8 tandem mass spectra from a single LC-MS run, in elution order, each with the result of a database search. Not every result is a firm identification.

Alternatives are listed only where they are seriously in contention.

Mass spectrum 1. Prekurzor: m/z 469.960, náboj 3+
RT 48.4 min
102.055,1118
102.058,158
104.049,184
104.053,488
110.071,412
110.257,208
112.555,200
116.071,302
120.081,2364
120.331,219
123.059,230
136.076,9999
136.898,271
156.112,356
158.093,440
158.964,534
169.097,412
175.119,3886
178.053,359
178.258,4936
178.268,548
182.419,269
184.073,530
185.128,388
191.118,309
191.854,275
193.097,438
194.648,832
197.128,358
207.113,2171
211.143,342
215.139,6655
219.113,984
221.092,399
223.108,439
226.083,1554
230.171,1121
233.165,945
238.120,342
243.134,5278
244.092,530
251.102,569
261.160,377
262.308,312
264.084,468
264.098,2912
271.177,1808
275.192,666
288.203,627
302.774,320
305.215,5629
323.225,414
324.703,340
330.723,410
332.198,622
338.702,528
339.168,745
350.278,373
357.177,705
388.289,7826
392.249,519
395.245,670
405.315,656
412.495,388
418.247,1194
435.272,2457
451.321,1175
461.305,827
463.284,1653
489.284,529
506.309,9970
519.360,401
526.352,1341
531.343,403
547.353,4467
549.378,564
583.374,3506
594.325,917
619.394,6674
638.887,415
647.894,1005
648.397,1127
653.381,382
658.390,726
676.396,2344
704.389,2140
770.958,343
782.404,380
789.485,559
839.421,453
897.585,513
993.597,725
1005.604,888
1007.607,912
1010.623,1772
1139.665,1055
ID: LENK[TMTpro]IAFIR
Reliability: confident, 99%
Molecular formula: C59[13C]7H111N15[15N]2O16; Intensity explained: 47%; Organism: Mus musculus; Observed mass: 1406.858 Da
Assignments: 175.119 -> y1 | 288.203 -> y2 | 435.272 -> y3 | 506.309 -> y4 | 619.394 -> y5 | 526.352 -> y6^2+ | 583.374 -> y7^2+ | 647.894 -> y8^2+ | 243.134 -> b2 | 357.177 -> b3 | 789.485 -> b4 | 395.245 -> b4^2+ | 158.093 -> y1-17 | 271.177 -> y2-17 | 418.247 -> y3-17 | 489.284 -> y4-17 | 638.887 -> y8-18^2+ | 339.168 -> b3-18 | 215.139 -> a2 | 332.198 -> internal IAF | 658.390 -> internal ENK[TMTpro]-18 | 676.396 -> internal ENK[TMTpro] | 102.055 -> imm E | 120.081 -> imm F | 305.215 -> whole tag | 648.397 -> y8^2+ iso1

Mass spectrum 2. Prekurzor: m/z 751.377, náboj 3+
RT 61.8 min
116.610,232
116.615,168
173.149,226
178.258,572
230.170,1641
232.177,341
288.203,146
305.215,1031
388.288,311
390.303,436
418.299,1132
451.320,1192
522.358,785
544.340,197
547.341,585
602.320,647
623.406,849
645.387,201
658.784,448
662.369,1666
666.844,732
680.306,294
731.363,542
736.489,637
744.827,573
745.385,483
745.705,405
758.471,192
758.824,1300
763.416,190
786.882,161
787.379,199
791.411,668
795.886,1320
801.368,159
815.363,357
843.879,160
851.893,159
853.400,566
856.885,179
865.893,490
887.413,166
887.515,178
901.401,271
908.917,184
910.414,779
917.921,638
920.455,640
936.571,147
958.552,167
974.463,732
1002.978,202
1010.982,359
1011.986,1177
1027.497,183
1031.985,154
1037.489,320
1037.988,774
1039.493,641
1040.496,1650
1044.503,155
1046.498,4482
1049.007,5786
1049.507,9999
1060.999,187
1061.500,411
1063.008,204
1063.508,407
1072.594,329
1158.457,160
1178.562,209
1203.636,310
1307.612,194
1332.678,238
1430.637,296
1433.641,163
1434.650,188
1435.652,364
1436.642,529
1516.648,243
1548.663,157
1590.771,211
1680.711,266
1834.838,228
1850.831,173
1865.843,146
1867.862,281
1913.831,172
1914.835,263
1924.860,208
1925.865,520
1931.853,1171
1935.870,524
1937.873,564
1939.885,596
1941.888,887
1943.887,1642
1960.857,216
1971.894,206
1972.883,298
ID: [TMTpro]-LEDEEEMNAELTAK[TMTpro] plus a sodium ion in place of a proton (+21.982 Da), site not determined
Reliability: probable, 90%
Observed mass: 2251.109 Da
Assignments: 451.320 -> y1 | 522.358 -> y2 | 623.406 -> y3 | 736.489 -> y4 | 887.515 -> y5 | 958.552 -> y6 | 1072.594 -> y7 | 1203.636 -> y8 | 602.320 -> y8^2+ | 1332.678 -> y9 | 666.844 -> y9^2+ | 731.363 -> y10^2+ | 1590.771 -> y11 | 795.886 -> y11^2+ | 853.400 -> y12^2+ | 1834.838 -> y13 | 917.921 -> y13^2+ | 418.299 -> b1 | 547.341 -> b2 | 662.369 -> b3 | 791.411 -> b4 | 920.455 -> b5 | 1049.507 -> b6 | 1516.648 -> b10 | 786.882 -> y11-18^2+ | 787.379 -> y11-17^2+ | 908.917 -> y13-18^2+ | 390.303 -> a1 | 763.416 -> a4 | 745.705 -> precursor-17^3+ | 305.215 -> whole tag

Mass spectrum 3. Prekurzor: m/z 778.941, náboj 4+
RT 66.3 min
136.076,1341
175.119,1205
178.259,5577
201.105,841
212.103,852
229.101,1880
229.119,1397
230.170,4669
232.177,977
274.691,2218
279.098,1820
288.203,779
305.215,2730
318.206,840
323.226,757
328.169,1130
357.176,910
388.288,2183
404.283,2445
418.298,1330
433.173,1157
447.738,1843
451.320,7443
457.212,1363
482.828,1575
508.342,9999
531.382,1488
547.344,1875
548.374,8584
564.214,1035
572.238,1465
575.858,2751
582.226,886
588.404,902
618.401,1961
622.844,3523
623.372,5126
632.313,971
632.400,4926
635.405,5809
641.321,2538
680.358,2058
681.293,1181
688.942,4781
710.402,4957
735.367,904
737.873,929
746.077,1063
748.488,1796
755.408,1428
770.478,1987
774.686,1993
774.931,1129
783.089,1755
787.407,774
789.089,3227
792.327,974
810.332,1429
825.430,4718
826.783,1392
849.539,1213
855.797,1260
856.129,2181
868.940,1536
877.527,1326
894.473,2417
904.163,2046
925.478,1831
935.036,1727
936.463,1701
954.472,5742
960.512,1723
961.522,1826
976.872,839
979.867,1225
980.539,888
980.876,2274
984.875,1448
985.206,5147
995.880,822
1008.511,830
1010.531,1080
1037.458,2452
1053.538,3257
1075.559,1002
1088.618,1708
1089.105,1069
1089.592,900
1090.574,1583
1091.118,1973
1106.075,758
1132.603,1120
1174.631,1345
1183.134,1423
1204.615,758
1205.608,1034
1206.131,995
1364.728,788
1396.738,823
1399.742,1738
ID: none found
Observed mass: 3111.735 Da

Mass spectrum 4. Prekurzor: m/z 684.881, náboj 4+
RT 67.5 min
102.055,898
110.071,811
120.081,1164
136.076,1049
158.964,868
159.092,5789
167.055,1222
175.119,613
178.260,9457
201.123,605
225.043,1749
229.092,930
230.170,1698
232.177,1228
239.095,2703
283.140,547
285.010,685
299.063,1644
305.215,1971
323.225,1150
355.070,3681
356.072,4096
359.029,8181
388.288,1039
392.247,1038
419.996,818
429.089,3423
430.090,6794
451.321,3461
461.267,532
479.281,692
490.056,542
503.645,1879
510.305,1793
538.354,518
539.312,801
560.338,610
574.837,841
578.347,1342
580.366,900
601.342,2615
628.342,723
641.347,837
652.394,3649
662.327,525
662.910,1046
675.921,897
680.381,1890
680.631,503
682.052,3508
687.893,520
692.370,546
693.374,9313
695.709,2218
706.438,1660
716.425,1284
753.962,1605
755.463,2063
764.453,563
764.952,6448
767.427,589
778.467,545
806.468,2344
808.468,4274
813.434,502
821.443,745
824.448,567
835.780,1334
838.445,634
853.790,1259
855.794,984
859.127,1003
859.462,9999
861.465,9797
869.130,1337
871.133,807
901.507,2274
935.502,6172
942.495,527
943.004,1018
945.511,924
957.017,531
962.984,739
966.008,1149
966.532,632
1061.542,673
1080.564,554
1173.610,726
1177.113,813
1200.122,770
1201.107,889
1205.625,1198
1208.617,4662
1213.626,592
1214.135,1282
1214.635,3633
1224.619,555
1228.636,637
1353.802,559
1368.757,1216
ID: [TMTpro]-SSVDLEWSPPLK[TMTpro]DGGSK[TMTpro] plus a sodium ion in place of a proton (+21.982 Da), site not determined
Reliability: probable, 90%
Organism: Mus musculus; Observed mass: 2735.495 Da
Assignments: 451.321 -> y1 | 538.354 -> y2 | 652.394 -> y4 | 716.425 -> y8^2+ | 764.952 -> y9^2+ | 510.305 -> y9^3+ | 808.468 -> y10^2+ | 539.312 -> y10^3+ | 901.507 -> y11^2+ | 601.342 -> y11^3+ | 682.052 -> y13^3+ | 392.247 -> b1 | 479.281 -> b2 | 578.347 -> b3 | 693.374 -> b4 | 935.502 -> b6 | 1208.617 -> b8 | 957.017 -> y12-18^2+ | 461.267 -> b2-18 | 560.338 -> b3-18 | 680.381 -> precursor-18^4+ | 680.631 -> precursor-17^4+ | 1368.757 -> precursor^2+ | 102.055 -> imm E | 159.092 -> imm W | 305.215 -> whole tag

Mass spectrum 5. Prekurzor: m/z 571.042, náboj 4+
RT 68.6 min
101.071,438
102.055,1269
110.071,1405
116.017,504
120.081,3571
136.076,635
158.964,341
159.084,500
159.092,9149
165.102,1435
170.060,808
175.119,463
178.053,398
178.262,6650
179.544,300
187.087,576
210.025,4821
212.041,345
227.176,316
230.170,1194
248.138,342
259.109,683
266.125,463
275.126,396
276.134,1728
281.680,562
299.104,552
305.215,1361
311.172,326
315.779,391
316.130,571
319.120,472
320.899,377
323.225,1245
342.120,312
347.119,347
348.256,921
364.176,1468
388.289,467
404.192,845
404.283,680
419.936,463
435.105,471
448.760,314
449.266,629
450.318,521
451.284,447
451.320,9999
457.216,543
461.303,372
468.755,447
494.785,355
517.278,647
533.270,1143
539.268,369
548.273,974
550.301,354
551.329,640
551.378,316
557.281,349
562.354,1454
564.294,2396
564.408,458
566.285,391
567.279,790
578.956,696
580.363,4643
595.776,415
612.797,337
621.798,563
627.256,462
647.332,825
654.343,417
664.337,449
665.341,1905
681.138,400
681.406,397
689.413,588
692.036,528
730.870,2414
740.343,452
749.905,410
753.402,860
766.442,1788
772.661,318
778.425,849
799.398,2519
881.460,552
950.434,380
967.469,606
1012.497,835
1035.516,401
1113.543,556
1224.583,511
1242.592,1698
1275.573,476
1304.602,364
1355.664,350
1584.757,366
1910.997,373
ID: FQQLVHQMTELC[Carbamidomethyl]WEK[TMTpro]
Reliability: confident, 99%
Molecular formula: C96[13C]7H158N24[15N]2O28S2; Intensity explained: 47%; Organism: Mus musculus; Observed mass: 2280.139 Da
Assignments: 451.320 -> y1 | 580.363 -> y2 | 766.442 -> y3 | 276.134 -> b2 | 404.192 -> b3 | 517.278 -> b4 | 753.402 -> b6 | 881.460 -> b7 | 1012.497 -> b8 | 1113.543 -> b9 | 557.281 -> b9^2+ | 1242.592 -> b10 | 621.798 -> b10^2+ | 1355.664 -> b11 | 562.354 -> y2-18 | 281.680 -> y2-18^2+ | 259.109 -> b2-17 | 548.273 -> b9-18^2+ | 1224.583 -> b10-18 | 612.797 -> b10-18^2+ | 248.138 -> a2 | 266.125 -> internal HQ | 316.130 -> internal WE | 319.120 -> internal C[Carbamidomethyl]W-28 | 347.119 -> internal C[Carbamidomethyl]W | 101.071 -> imm Q | 102.055 -> imm E | 110.071 -> imm H | 120.081 -> imm F | 159.092 -> imm W | 305.215 -> whole tag

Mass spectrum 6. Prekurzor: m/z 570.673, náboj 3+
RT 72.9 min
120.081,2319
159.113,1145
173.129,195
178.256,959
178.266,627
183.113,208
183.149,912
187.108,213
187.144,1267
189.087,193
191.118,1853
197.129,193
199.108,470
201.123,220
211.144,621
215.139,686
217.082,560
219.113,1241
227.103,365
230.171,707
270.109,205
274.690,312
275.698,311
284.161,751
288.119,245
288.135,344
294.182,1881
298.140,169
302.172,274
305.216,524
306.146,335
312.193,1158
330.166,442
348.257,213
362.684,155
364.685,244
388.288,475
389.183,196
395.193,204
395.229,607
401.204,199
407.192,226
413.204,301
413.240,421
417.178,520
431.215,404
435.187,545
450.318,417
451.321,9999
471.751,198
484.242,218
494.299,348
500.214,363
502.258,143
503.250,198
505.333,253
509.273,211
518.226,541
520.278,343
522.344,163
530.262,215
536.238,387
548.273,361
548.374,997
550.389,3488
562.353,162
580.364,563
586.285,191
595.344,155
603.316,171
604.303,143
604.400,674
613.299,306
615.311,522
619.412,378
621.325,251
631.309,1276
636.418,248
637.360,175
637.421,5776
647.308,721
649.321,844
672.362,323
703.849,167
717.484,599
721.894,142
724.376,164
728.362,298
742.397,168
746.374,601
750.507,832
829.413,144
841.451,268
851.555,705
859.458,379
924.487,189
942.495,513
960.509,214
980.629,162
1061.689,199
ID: FASEITPITISVK[TMTpro]
Reliability: confident, 99%
Molecular formula: C73[13C]7H133N15[15N]2O23; Intensity explained: 75%; Organism: Mus musculus; Observed mass: 1708.997 Da
Assignments: 451.321 -> y1 | 550.389 -> y2 | 275.698 -> y2^2+ | 637.421 -> y3 | 750.507 -> y4 | 851.555 -> y5 | 1061.689 -> y7 | 219.113 -> b2 | 306.146 -> b3 | 435.187 -> b4 | 548.273 -> b5 | 649.321 -> b6 | 746.374 -> b7 | 859.458 -> b8 | 960.509 -> b9 | 619.412 -> y3-18 | 522.344 -> y7-18^2+ | 288.135 -> b3-18 | 417.178 -> b4-18 | 530.262 -> b5-18 | 631.309 -> b6-18 | 728.362 -> b7-18 | 841.451 -> b8-18 | 942.495 -> b9-18 | 191.118 -> a2 | 407.192 -> a4 | 520.278 -> a5 | 621.325 -> a6 | 159.113 -> internal SV-28 | 173.129 -> internal IS-28 | 183.113 -> internal IS-18 | 183.149 -> internal PI-28 | 187.108 -> internal SV | 187.144 -> internal IT-28 | 189.087 -> internal SE-28 | 197.129 -> internal IT-18 | 199.108 -> internal TP | 201.123 -> internal IS | 211.144 -> internal PI | 215.139 -> internal IT | 217.082 -> internal SE | 270.109 -> internal ASE-18 | 284.161 -> internal TIS-18 | 288.119 -> internal ASE | 294.182 -> internal ITP-18 | 302.172 -> internal TIS | 312.193 -> internal ITP | 330.166 -> internal SEI | 401.204 -> internal ASEI | 413.240 -> internal TPIT | 431.215 -> internal SEIT | 120.081 -> imm F | 305.216 -> whole tag

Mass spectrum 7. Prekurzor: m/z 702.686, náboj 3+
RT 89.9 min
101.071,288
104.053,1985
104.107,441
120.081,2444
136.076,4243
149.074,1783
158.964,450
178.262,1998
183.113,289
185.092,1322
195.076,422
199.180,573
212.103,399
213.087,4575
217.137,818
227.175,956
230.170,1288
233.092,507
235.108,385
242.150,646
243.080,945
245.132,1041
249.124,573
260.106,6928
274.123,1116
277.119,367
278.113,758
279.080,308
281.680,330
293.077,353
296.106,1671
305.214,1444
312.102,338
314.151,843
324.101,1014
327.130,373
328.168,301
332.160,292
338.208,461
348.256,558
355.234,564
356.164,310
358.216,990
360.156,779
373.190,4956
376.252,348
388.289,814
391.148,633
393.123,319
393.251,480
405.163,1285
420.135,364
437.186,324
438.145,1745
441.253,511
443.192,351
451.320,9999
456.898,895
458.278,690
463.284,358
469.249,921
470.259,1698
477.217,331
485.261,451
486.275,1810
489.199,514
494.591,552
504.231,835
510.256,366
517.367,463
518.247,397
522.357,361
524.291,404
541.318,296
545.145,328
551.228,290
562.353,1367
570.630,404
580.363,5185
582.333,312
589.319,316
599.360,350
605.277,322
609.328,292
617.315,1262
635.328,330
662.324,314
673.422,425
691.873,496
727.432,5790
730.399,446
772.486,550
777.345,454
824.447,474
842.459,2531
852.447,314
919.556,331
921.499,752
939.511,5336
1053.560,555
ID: MQLIMLC[Carbamidomethyl]YNPDFEK[TMTpro]
Reliability: confident, 99%
Molecular formula: C88[13C]7H149N19[15N]2O26S3; Intensity explained: 77%; Organism: Mus musculus; Observed mass: 2105.036 Da
Assignments: 451.320 -> y1 | 580.363 -> y2 | 727.432 -> y3 | 842.459 -> y4 | 939.511 -> y5 | 470.259 -> y5^2+ | 1053.560 -> y6 | 260.106 -> b2 | 373.190 -> b3 | 486.275 -> b4 | 617.315 -> b5 | 730.399 -> b6 | 562.353 -> y2-18 | 281.680 -> y2-18^2+ | 824.447 -> y4-18 | 921.499 -> y5-18 | 243.080 -> b2-17 | 356.164 -> b3-17 | 469.249 -> b4-17 | 458.278 -> a4 | 589.319 -> a5 | 185.092 -> internal PD-28 | 199.180 -> internal LI-28 | 212.103 -> internal NP | 213.087 -> internal PD | 217.137 -> internal IM-28 | 227.175 -> internal LI | 242.150 -> internal QL | 245.132 -> internal IM | 249.124 -> internal FE-28 | 274.123 -> internal LC[Carbamidomethyl] | 277.119 -> internal FE | 278.113 -> internal YN | 296.106 -> internal C[Carbamidomethyl]Y-28 | 324.101 -> internal C[Carbamidomethyl]Y | 327.130 -> internal NPD | 355.234 -> internal QLI | 358.216 -> internal LIM | 360.156 -> internal PDF | 405.163 -> internal MLC[Carbamidomethyl] | 437.186 -> internal LC[Carbamidomethyl]Y | 438.145 -> internal C[Carbamidomethyl]YN | 489.199 -> internal PDFE | 518.247 -> internal IMLC[Carbamidomethyl] | 551.228 -> internal LC[Carbamidomethyl]YN | 101.071 -> imm Q | 104.053 -> imm M | 120.081 -> imm F | 136.076 -> imm Y | 305.214 -> whole tag

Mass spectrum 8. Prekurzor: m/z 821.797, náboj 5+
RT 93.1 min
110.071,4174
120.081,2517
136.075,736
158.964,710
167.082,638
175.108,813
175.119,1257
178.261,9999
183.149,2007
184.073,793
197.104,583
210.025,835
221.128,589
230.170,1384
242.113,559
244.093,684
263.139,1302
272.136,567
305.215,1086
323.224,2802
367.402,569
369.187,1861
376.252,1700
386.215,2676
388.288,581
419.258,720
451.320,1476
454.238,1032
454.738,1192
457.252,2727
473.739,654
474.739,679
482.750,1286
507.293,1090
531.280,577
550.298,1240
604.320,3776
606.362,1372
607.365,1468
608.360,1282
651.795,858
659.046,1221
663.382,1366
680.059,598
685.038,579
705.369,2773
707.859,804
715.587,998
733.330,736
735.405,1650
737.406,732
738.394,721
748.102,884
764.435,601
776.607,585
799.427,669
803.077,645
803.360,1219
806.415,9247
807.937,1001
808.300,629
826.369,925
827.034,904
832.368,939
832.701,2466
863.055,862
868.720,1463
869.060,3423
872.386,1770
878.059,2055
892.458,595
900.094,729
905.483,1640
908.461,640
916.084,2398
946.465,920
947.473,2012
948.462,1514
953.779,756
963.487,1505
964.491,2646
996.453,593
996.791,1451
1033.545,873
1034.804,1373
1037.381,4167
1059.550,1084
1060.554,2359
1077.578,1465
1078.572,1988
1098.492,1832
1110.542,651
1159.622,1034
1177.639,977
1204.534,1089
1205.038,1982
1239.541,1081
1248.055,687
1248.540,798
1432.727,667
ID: [TMTpro]-C[Carbamidomethyl]FIC[Carbamidomethyl]DSRDPYHETLN[Ammonia-loss]PDSHLIENVVTTFAPNR
Reliability: unlikely, 35%
Runners-up: something else - likely, 65%
Observed mass: 4103.949 Da
Assignments: 175.119 -> y1 | 386.215 -> y3 | 457.252 -> y4 | 604.320 -> y5 | 705.369 -> y6 | 806.415 -> y7 | 905.483 -> y8 | 737.406 -> y13^2+ | 1098.492 -> b15^2+ | 1204.534 -> b17^2+ | 803.360 -> b17^3+ | 1248.055 -> b18^2+ | 832.368 -> b18^3+ | 878.059 -> b19^3+ | 996.453 -> b22^3+ | 272.136 -> y2-17 | 369.187 -> y3-17 | 1239.541 -> b18-17^2+ | 110.071 -> imm H | 120.081 -> imm F | 136.075 -> imm Y | 305.215 -> whole tag | 832.701 -> b18^3+ iso1 | 996.791 -> b22^3+ iso1 | 1205.038 -> b17^2+ iso1

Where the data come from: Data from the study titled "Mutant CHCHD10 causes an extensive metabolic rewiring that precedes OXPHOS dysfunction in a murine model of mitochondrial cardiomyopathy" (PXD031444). The sample originates from Mus musculus. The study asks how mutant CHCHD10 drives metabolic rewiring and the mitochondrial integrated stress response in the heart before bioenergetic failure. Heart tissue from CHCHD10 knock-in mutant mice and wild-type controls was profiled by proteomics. Sample conditions: material: heart. Protein digestion was performed with trypsin. Acquired on Orbitrap Fusion Lumos with HCD.